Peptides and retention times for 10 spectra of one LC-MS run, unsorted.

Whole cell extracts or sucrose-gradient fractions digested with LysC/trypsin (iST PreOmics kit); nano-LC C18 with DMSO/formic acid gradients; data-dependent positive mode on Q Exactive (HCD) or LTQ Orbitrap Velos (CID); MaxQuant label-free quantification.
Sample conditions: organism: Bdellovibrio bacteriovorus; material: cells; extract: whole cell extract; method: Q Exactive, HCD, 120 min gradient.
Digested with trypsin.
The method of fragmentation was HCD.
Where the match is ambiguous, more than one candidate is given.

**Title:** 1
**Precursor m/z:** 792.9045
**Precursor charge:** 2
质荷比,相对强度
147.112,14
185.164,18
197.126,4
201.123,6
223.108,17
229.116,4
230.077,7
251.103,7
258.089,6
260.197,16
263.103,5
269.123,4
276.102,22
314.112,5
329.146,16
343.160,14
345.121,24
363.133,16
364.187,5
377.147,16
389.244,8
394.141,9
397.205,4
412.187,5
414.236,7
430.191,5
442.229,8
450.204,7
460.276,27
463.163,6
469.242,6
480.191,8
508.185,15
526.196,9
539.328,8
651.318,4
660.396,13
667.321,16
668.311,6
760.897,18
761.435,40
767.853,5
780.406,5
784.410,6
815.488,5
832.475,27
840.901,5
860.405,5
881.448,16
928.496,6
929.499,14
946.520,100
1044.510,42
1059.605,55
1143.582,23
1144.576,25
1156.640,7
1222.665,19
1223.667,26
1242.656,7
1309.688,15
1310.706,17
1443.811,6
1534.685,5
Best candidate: SGMSYINATSIAEIK [0.99]
Explained peaks: y(1) (147.112), y(2) (260.197), y(3) (389.244), y(4) (460.276), y(6) (660.396), y(7) (761.435), y(8) (832.475), y(9) (946.520), y(10) (1059.605), y(11) (1222.665), y(12) (1309.688), b(3) (276.102), b(4) (363.133), b(5) (526.196), y(9)-NH3 (929.499), b(3)-H2O (258.089), b(4)-H2O (345.121), b(5)-H2O (508.185), int(SI) (201.123), int(SY-CO) (223.108), int(SY) (251.103), int(SYI) (364.187), y(11) 13C (1223.667)
Retention time: 109.0 min

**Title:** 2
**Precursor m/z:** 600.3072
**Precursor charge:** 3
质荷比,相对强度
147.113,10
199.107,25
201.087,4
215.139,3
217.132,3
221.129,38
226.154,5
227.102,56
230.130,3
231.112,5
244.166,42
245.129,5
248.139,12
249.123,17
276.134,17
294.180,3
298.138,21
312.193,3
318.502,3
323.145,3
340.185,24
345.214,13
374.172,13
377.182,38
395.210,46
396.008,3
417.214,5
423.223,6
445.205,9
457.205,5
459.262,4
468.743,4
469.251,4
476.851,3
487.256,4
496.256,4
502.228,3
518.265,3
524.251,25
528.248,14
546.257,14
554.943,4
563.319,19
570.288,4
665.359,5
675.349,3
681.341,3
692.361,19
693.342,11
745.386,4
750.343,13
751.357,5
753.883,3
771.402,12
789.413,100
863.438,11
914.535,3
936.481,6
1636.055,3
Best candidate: TFQFPEIFPEAFTPK [0.99]
Explained peaks: y(1) (147.113), y(2) (244.166), y(3) (345.214), y(5) (563.319), y(6) (692.361), y(7) (789.413), y(7)²⁺ (395.210), y(8) (936.481), y(8)²⁺ (468.743), b(2) (249.123), b(3) (377.182), b(4) (524.251), b(6) (750.343), b(7) (863.438), y(2)-H2O (226.154), y(7)-H2O (771.402), b(2)-H2O (231.112), a(2) (221.129), a(4) (496.256), int(TP) (199.107), int(EA) (201.087), int(FP-CO) (217.132), int(PE) (227.102), int(FP) (245.129), int(FQ-CO) (248.139), int(FQ) (276.134), int(PEA) (298.138), int(PEI) (340.185), int(FPE) (374.172), int(AFTP) (417.214), int(FPEA) (445.205), int(FPEI) (487.256), int(QFPE) (502.228), int(PEAFT) (546.257)
Retention time: 136.0 min

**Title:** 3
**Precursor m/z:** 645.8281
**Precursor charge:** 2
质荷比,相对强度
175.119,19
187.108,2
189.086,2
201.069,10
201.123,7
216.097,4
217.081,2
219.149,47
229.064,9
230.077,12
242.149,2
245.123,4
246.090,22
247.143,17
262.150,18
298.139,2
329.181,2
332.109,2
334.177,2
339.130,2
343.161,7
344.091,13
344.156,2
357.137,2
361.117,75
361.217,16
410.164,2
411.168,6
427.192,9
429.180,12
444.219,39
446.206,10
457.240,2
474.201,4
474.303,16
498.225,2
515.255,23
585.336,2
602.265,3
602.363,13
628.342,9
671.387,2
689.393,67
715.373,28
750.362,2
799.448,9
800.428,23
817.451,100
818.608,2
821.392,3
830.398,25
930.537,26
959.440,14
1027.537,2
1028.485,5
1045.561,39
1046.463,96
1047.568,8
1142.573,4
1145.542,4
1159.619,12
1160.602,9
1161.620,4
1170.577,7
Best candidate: MNDIQSQIVSR [0.99]
Explained peaks: y(1) (175.119), y(2) (262.150), y(3) (361.217), y(4) (474.303), y(5) (602.363), y(6) (689.393), y(7) (817.451), y(8) (930.537), y(9) (1045.561), b(2) (246.090), b(3) (361.117), b(4) (474.201), y(2)-NH3 (245.123), y(5)-NH3 (585.336), y(6)-H2O (671.387), y(7)-NH3 (800.428), y(10)-NH3 (1142.573), b(2)-NH3 (229.064), b(3)-NH3 (344.091), a(4) (446.206), int(VS) (187.108), int(QS) (216.097), int(ND) (230.077), int(IQ) (242.149), int(IQS) (329.181), int(NDI) (343.161), int(QSQ) (344.156), int(IQSQ) (457.240)
Likely co-fragmented peptide: FVSEDSLAPGDR/2 at m/z 646.81, with b(2) (247.143), b(3) (334.177), y(4) (444.219), y(5) (515.255), y(6) (628.342), y(7) (715.373), y(8) (830.398), y(9) (959.440), y(11) (1145.542)
Retention time: 73.0 min

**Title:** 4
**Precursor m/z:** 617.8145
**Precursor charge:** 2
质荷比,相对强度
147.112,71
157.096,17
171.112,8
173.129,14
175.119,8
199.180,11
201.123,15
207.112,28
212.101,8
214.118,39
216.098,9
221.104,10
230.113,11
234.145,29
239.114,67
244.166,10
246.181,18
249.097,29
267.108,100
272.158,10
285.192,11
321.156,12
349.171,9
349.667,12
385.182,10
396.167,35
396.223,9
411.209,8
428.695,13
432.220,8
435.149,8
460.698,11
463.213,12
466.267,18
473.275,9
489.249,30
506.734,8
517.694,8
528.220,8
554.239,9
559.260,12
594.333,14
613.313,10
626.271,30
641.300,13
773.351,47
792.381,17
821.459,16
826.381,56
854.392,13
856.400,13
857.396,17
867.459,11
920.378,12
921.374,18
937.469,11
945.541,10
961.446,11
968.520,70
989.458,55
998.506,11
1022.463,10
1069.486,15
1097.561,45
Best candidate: HEFNLGAGYVK [0.99]
Explained peaks: y(1) (147.112), y(2) (246.181), y(4) (466.267), y(6) (594.333), y(8) (821.459), y(9) (968.520), y(10) (1097.561), b(2) (267.108), b(4) (528.220), b(5) (641.300), b(5)²⁺ (321.156), b(6)²⁺ (349.667), b(7)²⁺ (385.182), b(8) (826.381), b(9) (989.458), b(2)-H2O (249.097), b(3)-H2O (396.167), a(2) (239.114), a(5) (613.313), int(LG) (171.112)
Likely co-fragmented peptide: VGGVM(ox)FYNDSK/2 at m/z 616.78, with b(2) (157.096), b(3) (214.118), y(2) (234.145), y(3) (349.171), y(4) (463.213), y(6) (773.351), y(7) (920.378)
Retention time: 70.6 min

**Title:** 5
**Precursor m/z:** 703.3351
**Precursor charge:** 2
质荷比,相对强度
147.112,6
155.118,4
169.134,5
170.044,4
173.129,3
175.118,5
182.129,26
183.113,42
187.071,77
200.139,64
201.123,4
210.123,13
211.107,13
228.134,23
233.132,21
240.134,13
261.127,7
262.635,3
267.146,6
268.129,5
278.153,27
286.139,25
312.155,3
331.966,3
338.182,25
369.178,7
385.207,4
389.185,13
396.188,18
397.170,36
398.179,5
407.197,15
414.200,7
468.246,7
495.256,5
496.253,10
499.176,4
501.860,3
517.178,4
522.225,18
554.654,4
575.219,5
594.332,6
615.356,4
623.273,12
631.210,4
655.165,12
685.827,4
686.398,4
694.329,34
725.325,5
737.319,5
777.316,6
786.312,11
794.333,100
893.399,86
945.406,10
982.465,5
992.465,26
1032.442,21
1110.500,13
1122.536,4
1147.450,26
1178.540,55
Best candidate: QVGEVVGNTDEMK [0.99]
Explained peaks: y(1) (147.112), y(2) (278.153), y(3) (407.197), y(4) (522.225), y(5) (623.273), y(6) (737.319), y(7) (794.333), y(8) (893.399), y(9) (992.465), y(11) (1178.540), b(2) (228.134), b(4) (414.200), y(2)-NH3 (261.127), y(3)-H2O (389.185), y(7)-NH3 (777.316), b(2)-H2O (210.123), b(2)-NH3 (211.107), b(3)-H2O (267.146), b(3)-NH3 (268.129), b(4)-H2O (396.188), b(4)-NH3 (397.170), b(5)-H2O (495.256), b(6)-H2O (594.332), b(10)-NH3 (982.465), b(11)-H2O (1110.500), a(2) (200.139), p-H2O²⁺ (694.329), int(GE) (187.071), int(VGE) (286.139), int(VGEV) (385.207)
Retention time: 62.4 min

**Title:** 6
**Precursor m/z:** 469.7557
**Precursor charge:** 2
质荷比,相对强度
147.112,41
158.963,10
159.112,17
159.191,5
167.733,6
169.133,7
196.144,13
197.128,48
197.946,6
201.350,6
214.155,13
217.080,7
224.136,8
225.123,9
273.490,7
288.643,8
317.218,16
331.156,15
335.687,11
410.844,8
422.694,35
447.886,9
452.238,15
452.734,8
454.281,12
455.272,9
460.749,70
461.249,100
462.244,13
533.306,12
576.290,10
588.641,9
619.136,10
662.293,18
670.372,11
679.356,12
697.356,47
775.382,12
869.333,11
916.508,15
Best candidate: QLENHGLK [0.95]
Explained peaks: y(1) (147.112), y(3) (317.218), y(4) (454.281), y(6) (697.356), y(6)-H2O (679.356), b(2)-H2O (224.136), b(2)-NH3 (225.123), b(6)-NH3 (662.293), b(6)-H2O²⁺ (331.156), b(7)-NH3 (775.382), a(2) (214.155), p-H2O²⁺ (460.749), p-NH3²⁺ (461.249)
Retention time: 34.1 min

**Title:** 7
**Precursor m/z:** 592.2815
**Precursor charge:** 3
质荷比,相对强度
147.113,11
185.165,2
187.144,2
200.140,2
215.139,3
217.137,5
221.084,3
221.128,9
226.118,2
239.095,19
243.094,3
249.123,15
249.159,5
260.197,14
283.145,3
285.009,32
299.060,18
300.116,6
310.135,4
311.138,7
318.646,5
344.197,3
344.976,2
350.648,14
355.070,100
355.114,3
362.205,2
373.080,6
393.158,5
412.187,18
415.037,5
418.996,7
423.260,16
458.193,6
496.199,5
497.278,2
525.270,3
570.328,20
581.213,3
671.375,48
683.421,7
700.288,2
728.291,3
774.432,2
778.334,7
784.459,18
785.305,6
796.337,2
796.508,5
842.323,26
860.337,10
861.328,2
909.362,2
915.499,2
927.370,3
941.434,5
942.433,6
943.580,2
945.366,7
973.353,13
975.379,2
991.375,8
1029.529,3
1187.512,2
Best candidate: EQM(ox)HGFGGMITFYIK [0.99]
Explained peaks: y(1) (147.113), y(2) (260.197), y(3) (423.260), y(4) (570.328), y(5) (671.375), y(6) (784.459), y(7) (915.499), b(5)²⁺ (300.116), b(8) (860.337), b(9) (991.375), b(5)-H2O (581.213), b(7)-H2O (785.305), b(7)-H2O²⁺ (393.158), b(8)-CH4SO (796.337), b(8)-H2O (842.323), int(ITF-H2O) (344.197), int(ITF) (362.205), int(TFY) (412.187), int(ITFY) (525.270)
Retention time: 116.5 min

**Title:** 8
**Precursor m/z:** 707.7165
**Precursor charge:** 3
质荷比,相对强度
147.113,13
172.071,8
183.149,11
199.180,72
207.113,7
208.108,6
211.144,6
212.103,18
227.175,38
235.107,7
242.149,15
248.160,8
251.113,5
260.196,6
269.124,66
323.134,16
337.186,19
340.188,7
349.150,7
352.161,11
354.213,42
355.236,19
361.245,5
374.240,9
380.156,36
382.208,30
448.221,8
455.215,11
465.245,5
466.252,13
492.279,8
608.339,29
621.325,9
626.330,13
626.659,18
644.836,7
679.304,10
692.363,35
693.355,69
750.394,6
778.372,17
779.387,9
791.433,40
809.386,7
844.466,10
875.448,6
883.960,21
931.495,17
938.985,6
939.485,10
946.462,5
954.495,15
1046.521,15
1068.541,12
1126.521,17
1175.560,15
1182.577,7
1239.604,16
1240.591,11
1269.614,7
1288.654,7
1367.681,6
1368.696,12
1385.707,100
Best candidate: IIQPNGLPLEDSHVSFNIK [0.99]
Explained peaks: y(1) (147.113), y(2) (260.196), y(3) (374.240), y(5) (608.339), y(6)²⁺ (354.213), y(7) (844.466), y(8) (931.495), y(8)²⁺ (466.252), y(9) (1046.521), y(10) (1175.560), y(11) (1288.654), y(11)²⁺ (644.836), y(12) (1385.707), y(12)²⁺ (693.355), y(16)²⁺ (883.960), b(2) (227.175), b(3) (355.236), y(12)-H2O (1367.681), y(16)-NH3²⁺ (875.448), y(17)-H2O²⁺ (938.985), a(2) (199.180), int(NG) (172.071), int(LP-CO) (183.149), int(SF-CO) (207.113), int(LP) (211.144), int(PN) (212.103), int(SF) (235.107), int(IQ) (242.149), int(PNG) (269.124), int(PLE) (340.188), int(SFN) (349.150), int(PNGL) (382.208), int(VSFN) (448.221), int(PLED) (455.215), int(PLEDSH) (679.304), y(17)-H2O²⁺ 13C (939.485)
Retention time: 112.6 min

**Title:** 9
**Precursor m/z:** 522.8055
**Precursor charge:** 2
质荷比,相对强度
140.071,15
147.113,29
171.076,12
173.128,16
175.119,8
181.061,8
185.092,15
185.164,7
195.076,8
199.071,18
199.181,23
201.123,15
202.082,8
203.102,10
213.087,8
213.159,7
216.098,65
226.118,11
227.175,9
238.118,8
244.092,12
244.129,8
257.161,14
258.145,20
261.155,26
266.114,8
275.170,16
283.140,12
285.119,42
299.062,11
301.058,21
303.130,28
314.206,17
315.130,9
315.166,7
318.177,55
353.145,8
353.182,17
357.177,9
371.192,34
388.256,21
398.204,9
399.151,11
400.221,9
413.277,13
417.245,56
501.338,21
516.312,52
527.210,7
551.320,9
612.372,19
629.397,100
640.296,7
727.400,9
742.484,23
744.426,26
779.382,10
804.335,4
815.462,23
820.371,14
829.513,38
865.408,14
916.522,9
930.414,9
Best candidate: TNSIIVVGNK [0.99]
Explained peaks: y(1) (147.113), y(2) (261.155), y(3) (318.177), y(4) (417.245), y(5) (516.312), y(6) (629.397), y(7) (742.484), y(8) (829.513), b(2) (216.098), b(3) (303.130), y(2)-NH3 (244.129), y(4)-NH3 (400.221), y(6)-NH3 (612.372), b(2)-NH3 (199.071), b(3)-H2O (285.119), b(4)-H2O (398.204), int(SI-CO) (173.128), int(IV-CO) (185.164), int(II-CO) (199.181), int(SI) (201.123), int(NS) (202.082), int(IV) (213.159), int(II) (227.175), int(SII) (314.206), int(NSI) (315.166), int(SIIV) (413.277)
Retention time: 64.5 min

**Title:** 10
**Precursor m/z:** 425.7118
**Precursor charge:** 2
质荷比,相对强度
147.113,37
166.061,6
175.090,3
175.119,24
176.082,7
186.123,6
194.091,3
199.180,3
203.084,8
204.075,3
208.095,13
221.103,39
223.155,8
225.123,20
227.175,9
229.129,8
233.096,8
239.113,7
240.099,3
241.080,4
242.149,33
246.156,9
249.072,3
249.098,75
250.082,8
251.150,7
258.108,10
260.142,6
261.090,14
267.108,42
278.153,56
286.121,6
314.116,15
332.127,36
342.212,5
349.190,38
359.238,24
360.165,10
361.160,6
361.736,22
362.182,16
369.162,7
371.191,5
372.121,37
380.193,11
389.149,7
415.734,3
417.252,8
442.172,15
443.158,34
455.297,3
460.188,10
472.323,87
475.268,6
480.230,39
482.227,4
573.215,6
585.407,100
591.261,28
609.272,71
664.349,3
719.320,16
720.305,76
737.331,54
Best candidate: LQEMAMK [0.99]
Explained peaks: y(1) (147.113), y(2) (278.153), y(3) (349.190), y(4) (480.230), y(5) (609.272), y(6) (737.331), b(2) (242.149), b(3) (371.191), y(2)-H2O (260.142), y(5)-H2O (591.261), y(6)-H2O (719.320), y(6)-NH3 (720.305), y(6)-H2O²⁺ (360.165), b(2)-NH3 (225.123), int(EMA-H2O) (314.116), int(EMA) (332.127), int(QEM) (389.149), int(QEMA) (460.188)
Likely co-fragmented peptide: EHILLAR/2 at m/z 426.26, with y(1) (175.119), y(2) (246.156), b(2) (267.108), y(3) (359.238), b(3) (380.193), y(4) (472.323), y(5) (585.407)
Retention time: 51.3 min